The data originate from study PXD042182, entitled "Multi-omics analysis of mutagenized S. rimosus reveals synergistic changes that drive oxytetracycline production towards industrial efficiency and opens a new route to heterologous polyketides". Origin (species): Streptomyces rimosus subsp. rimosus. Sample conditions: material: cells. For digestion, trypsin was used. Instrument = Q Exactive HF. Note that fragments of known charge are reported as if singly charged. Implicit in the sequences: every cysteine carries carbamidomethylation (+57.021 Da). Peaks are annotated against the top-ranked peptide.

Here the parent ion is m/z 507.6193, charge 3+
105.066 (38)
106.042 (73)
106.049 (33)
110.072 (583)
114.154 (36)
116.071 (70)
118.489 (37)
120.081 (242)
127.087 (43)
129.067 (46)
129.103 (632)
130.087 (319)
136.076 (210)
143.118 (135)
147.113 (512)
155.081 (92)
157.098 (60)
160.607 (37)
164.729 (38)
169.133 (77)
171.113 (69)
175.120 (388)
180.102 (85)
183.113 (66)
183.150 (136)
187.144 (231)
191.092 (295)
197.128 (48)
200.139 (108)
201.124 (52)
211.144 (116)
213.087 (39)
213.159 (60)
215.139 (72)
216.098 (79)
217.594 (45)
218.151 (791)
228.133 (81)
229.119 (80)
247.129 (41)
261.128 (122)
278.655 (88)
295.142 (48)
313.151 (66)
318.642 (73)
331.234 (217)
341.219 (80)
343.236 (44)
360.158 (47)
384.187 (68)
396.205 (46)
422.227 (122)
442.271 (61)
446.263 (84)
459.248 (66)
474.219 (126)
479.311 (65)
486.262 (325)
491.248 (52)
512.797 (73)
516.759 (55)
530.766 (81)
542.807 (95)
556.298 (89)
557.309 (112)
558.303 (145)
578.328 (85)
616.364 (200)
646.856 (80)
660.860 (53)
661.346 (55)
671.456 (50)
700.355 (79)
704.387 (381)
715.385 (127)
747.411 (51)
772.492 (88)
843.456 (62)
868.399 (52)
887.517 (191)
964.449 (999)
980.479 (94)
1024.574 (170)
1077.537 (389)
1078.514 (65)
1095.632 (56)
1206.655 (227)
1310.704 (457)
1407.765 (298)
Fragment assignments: [(147.113, "y1"), (218.151, "y2"), (331.234, "y3"), (671.456, "y6"), (772.492, "y7"), (887.517, "y8"), (1024.574, "y9"), (512.797, "y9++"), (1095.632, "y10"), (1310.704, "y12"), (1407.765, "y13"), (704.387, "y13++"), (211.144, "b2"), (1077.537, "b10"), (129.103, "y1-H2O"), (130.087, "y1-NH3"), (200.139, "y2-H2O"), (201.124, "y2-NH3"), (1206.655, "y11-NH3"), (646.856, "y12-H2O++"), (530.766, "b10-NH3++"), (183.150, "a2"), (187.144, "internal TL-CO"), (197.128, "internal TL-H2O"), (215.139, "internal TL"), (216.098, "internal SQ"), (228.133, "internal LN"), (295.142, "internal PSQ-H2O"), (313.151, "internal PSQ"), (341.219, "internal LNL"), (384.187, "internal PSQA"), (442.271, "internal TLNL"), (110.072, "imm H")]
Potential peptides:
1. LPSQAHDTLNLIAK (prob. 99%)
Mods: none
Formula: C67H113N19O21
Theoretical neutral mass: 1519.8358 Da
Error: +0.2 ppm
Bonds covered: 11 of 13
Source protein: Guanyl-specific ribonuclease Sa3 (rnaSA1, A0ABY3YWK2)
Order not shown by the fragments: S3-Q4, L9-N10